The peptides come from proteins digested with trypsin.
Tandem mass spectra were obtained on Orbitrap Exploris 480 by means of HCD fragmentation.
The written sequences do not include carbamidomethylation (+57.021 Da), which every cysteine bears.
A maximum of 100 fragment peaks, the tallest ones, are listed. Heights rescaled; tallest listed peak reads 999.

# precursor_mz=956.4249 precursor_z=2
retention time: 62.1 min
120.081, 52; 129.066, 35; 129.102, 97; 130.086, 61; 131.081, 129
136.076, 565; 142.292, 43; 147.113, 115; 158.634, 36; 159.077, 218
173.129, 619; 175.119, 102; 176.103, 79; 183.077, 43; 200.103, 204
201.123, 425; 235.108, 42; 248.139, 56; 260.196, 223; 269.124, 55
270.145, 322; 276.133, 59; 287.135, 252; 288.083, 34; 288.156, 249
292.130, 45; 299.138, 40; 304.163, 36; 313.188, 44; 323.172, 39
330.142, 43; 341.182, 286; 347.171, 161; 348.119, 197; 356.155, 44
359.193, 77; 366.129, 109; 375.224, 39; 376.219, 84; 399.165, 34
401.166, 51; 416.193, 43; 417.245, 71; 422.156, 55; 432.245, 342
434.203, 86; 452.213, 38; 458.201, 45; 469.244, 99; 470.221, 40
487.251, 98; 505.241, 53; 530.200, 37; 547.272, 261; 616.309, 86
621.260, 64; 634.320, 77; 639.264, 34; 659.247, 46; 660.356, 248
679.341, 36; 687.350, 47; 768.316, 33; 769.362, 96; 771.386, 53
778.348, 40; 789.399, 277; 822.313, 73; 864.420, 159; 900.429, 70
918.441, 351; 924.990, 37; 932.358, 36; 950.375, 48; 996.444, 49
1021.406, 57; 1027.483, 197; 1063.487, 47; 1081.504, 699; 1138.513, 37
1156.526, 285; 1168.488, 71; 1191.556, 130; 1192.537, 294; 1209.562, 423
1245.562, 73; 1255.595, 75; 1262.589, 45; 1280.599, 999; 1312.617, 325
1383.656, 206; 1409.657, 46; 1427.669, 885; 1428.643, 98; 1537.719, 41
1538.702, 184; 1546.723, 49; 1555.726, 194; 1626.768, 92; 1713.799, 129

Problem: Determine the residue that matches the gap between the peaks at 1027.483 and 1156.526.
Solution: Peak-to-peak difference 129.043; matches glutamate (E), residue mass 129.043.

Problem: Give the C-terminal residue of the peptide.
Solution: R, arginine.

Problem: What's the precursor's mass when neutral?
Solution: M = (m/z − 1.00728) × 2 = 1910.835 Da.

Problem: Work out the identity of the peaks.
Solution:
175.119 y1 +R
304.163 y2 +E
417.245 y3 +I
679.341 y5 +FD
864.420 y7 +GQ
1027.483 y8 +Y
1156.526 y9 +E
1255.595 y10 +V
1312.617 y11 +G
1383.656 y12 +A
1546.723 y13 +Y
366.129 b3 +DSY
287.135 y2-NH3
505.241 y8-H2O²⁺
1138.513 y9-H2O
348.119 b3-H2O
292.130 internal YAG
120.081 Imm-F
136.076 Imm-Y

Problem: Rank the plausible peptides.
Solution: {"DSYYAGVEYGQFDIER": "high, 99%"}

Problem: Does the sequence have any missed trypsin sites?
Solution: There are none.

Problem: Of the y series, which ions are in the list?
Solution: y1, y2, y3, y5, y7, y8, y9, y10, y11, y12 and y13.

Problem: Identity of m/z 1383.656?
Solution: For m/z 1383.656, the assignment is y12: the last 12 residues (AGVEYGQFDIER), charge 1+.